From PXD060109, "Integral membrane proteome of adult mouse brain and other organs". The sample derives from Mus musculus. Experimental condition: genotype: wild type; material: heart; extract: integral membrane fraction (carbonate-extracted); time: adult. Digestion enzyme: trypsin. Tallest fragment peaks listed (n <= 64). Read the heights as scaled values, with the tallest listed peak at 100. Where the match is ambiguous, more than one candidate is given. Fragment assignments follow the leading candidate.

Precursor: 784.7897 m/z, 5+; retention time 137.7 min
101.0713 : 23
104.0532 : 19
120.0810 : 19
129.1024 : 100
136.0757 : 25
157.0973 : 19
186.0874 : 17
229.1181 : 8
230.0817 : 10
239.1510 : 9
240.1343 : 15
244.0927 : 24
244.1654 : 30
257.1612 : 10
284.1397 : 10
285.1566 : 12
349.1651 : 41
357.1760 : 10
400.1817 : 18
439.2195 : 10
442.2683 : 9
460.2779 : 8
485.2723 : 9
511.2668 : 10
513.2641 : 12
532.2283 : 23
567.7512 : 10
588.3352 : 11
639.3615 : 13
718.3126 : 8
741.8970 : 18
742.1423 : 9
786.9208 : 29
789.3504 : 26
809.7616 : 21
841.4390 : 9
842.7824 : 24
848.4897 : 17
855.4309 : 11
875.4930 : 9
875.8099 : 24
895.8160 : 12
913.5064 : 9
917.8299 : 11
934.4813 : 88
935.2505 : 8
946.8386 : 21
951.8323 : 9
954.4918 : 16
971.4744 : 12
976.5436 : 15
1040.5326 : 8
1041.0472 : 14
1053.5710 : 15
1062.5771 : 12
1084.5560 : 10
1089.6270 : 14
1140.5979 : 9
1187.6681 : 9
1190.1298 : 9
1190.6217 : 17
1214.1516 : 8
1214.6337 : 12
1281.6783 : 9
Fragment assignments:
104.0532	imm M
120.0810	imm F
129.1024	y1-H2O
136.0757	imm Y
244.1654	y2
442.2683	y4
718.3126	b7
789.3504	b8
1187.6681	y22++
Matches:
1. THSYGTAAM(ox)GC(cam)VYMGTAAALFKIGKLEGWELFPTPK	very weak
2. THSYGTAAMGC(cam)VYM(ox)GTAAALFKIGKLEGWELFPTPK	very weak
Likely also present: VAM(ox)QDATAQMAMLQFISSGLPK, 3+, precursor 785.39. Ions: y6 588.3352, y8 848.4897, y9 976.5436, y10 1089.6270